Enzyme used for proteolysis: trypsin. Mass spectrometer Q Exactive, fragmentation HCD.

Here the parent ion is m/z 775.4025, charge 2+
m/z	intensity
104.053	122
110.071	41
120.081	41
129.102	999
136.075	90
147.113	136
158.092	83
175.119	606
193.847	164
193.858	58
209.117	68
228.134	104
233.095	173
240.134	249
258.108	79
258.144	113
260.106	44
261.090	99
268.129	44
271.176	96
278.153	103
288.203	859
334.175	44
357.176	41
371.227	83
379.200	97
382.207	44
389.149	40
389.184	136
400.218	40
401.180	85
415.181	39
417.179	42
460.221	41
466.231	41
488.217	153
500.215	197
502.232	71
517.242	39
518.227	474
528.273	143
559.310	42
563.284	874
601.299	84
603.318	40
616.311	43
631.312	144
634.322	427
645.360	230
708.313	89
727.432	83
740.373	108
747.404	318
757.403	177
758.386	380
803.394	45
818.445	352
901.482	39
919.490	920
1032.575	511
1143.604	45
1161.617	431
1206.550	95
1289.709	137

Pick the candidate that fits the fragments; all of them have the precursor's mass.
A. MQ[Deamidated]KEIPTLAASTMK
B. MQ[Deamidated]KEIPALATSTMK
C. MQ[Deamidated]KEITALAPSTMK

Chosen: C (MQ[Deamidated]KEITALAPSTMK). Match counts for b and y ions: 13 for A, 13 for B and 18 for C.

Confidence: 0.98
Explained peaks: 104.05: immonium M, 129.10: y(1)-H2O+, 147.11: y(1)+, 233.10: a(2)+, 258.14: int. Q[Deamidated]K, 261.09: b(2)+, 278.15: y(2)+, 357.18: int. APST, 371.23: int. KEI, 379.20: y(3)+, 389.18: b(3)+, 417.18: int. PSTM, 466.23: y(4)+, 500.22: b(4)-H2O+, 518.23: b(4)+, 563.28: y(5)+, 603.32: a(5)+, 616.31: y(6)-H2O+, 631.31: b(5)+, 634.32: y(6)+, 645.36: y(12)++, 747.40: y(7)+, 803.39: b(7)+, 818.45: y(8)+, 901.48: y(9)-H2O+, 919.49: y(9)+, 1032.58: y(10)+, 1143.60: y(11)-H2O+, 1161.62: y(11)+, 1289.71: y(12)+